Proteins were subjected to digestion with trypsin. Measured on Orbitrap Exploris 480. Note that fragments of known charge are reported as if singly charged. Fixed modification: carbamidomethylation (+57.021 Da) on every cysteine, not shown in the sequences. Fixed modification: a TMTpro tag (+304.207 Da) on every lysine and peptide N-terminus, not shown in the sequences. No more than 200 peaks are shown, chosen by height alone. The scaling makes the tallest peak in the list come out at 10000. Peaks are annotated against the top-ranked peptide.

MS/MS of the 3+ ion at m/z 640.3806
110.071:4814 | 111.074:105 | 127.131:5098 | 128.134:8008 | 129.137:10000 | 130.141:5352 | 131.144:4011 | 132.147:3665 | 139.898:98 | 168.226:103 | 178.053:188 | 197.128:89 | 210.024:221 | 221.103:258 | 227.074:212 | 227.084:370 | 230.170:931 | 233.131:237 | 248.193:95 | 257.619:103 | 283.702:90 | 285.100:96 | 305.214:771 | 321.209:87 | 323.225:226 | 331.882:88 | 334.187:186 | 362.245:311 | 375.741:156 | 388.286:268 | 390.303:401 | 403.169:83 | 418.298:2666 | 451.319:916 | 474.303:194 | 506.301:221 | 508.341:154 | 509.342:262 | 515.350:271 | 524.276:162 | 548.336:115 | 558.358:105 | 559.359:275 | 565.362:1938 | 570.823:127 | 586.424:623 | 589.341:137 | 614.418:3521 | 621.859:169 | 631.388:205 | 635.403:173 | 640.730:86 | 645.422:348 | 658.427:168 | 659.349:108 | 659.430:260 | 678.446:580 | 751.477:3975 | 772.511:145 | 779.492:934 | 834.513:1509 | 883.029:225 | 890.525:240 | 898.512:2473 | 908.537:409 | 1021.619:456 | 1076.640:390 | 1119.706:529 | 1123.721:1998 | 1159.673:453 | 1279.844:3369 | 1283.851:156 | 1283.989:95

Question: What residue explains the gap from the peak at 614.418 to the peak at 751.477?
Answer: Between the peaks lies a gap of 137.059, matching histidine (H), for which the residue mass is 137.059.

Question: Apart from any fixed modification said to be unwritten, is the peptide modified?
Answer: Yes, the peptide carries oxidation on M5.

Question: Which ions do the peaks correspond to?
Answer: 451.319 y1 +K; 565.362 y2 +N; 678.446 y3 +I; 779.492 y4 +T; 908.537 y5 +E; 1021.619 y6 +I; 418.298 b1 +I; 515.350 b2 +P; 614.418 b3 +V; 751.477 b4 +H; 898.512 b5 +M[Oxidation]; 506.301 b6(2+) +I; 570.823 b7(2+) +E; 548.336 y2-NH3; 890.525 y5-H2O; 834.513 b5-CH4SO; 1076.640 b7-CH4SO; 390.303 a1; 586.424 a3; 197.128 int PV; 285.100 int HM[Oxidation]; 334.187 int PVH; 110.071 Imm-H; 305.214 cleaved tag; 127.131 tag reporter; 128.134 tag reporter; 129.137 tag reporter; 130.141 tag reporter; 131.144 tag reporter; 132.147 tag reporter; 111.074 Imm-H M+1

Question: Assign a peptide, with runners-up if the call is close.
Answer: IPVHM[Oxidation]IETINK
Estimated confidence: 0.99

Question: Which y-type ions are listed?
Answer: y1, y2, y3, y4, y5 and y6.

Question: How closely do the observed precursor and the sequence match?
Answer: The calculated m/z is 640.3808, so the error is -0.4 ppm.

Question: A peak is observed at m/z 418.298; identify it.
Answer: The annotation at m/z 418.298 is b1, which stands for the first residue (I), charge 1+.